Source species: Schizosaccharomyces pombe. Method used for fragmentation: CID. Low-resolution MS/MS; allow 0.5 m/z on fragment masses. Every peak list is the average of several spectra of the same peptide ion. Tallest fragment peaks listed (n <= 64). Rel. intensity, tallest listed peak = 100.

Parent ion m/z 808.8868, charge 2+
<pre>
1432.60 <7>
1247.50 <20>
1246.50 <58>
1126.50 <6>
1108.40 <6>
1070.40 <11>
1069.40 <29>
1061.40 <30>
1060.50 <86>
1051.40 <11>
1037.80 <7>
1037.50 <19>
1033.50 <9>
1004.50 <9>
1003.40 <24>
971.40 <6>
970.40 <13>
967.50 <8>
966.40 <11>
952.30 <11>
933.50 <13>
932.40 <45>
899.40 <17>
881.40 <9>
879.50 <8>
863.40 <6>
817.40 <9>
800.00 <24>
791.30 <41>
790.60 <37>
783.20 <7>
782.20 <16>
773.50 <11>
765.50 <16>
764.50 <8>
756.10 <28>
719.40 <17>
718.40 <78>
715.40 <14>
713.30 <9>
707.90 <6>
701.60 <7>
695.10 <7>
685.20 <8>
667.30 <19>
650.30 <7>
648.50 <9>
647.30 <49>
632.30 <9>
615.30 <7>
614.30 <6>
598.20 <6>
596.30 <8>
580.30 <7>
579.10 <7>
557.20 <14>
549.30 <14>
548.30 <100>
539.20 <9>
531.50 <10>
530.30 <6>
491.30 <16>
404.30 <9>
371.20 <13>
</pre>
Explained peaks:
| m/z | ion |
|---|---|
| 404.30 | y_3 |
| 491.30 | y_4 |
| 548.30 | y_5 |
| 647.30 | y_6 |
| 718.40 | y_7 |
| 817.40 | y_8 |
| 932.40 | y_9 |
| 1003.40 | y_10 |
| 1060.50 | y_11 |
| 1246.50 | y_12 |
| 1432.60 | y_14 |
| 765.50 | y_15^2 |
| 371.20 | b_4 |
| 557.20 | b_5 |
| 614.30 | b_6 |
| 685.20 | b_7 |
| 899.40 | b_9 |
| 970.40 | b_10 |
| 1069.40 | b_11 |
| 1126.50 | b_12 |
| 530.30 | y_5-H2O |
| 707.90 | y_14-H2O^2 |
| 539.20 | b_5-H2O |
| 596.30 | b_6-H2O |
| 667.30 | b_7-H2O |
| 782.20 | b_8-H2O |
| 881.40 | b_9-H2O |
| 952.30 | b_10-H2O |
| 1051.40 | b_11-H2O |
| 1108.40 | b_12-H2O |
| 800.00 | precursor-H2O^2 |
| 549.30 | y_5 13C |
| 719.40 | y_7 13C |
| 783.20 | b_8-H2O 13C |
| 933.50 | y_9 13C |
| 971.40 | b_10 13C |
| 1004.50 | y_10 13C |
| 1061.40 | y_11 13C |
| 1070.40 | b_11 13C |
| 1247.50 | y_12 13C |
Suggested sequence: SPGEWGADVAVGSTQR
How sure: very high, 99%
Chemical formula: C68H105N21O25 | Calculated mass: 1615.7590 Da | Backbone bonds with an ion: 12 of 15 | Source protein: Putative glycine dehydrogenase (decarboxylating), mitochondrial (gcv2, Q09785) | Organism: Schizosaccharomyces pombe | Order not shown by the fragments: G3-E4, T14-R16